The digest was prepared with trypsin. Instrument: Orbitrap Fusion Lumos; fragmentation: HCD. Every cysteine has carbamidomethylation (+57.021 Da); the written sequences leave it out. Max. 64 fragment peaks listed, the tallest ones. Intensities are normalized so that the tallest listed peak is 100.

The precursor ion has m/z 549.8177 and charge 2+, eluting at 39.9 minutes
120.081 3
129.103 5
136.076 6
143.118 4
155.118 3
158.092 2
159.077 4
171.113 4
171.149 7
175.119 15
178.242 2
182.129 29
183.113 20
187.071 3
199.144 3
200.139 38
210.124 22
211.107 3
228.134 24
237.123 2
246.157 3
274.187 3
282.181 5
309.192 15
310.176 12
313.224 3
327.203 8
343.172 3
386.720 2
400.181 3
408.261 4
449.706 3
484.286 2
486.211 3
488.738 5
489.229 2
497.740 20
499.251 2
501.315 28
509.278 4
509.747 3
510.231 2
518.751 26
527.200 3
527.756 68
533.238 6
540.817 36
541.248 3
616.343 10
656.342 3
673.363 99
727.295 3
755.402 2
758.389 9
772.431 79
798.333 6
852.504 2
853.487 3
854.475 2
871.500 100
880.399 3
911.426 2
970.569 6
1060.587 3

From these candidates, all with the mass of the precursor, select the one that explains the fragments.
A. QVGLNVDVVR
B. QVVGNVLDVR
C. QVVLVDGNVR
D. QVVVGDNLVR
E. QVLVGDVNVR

It's D: QVVVGDNLVR. The matched b and y ions number 5 for A, 8 for B, 8 for C, 11 for D and 5 for E.

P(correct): 99%
Fragment ions: y1 = 175.119 | y2 = 274.187 | y4 = 501.315 | y5 = 616.343 | y6 = 673.363 | y7 = 772.431 | y7^2 = 386.720 | y8 = 871.500 | y9 = 970.569 | b2 = 228.134 | b3 = 327.203 | y1-17 = 158.092 | y4-17 = 484.286 | y6-17 = 656.342 | y7-17 = 755.402 | y8-18 = 853.487 | y8-17 = 854.475 | b2-18 = 210.124 | b2-17 = 211.107 | b3-18 = 309.192 | b3-17 = 310.176 | b4-18 = 408.261 | a2 = 200.139 | p-18^2 = 540.817 | VV-28 internal = 171.149 | VV internal = 199.144 | GDNL internal = 400.181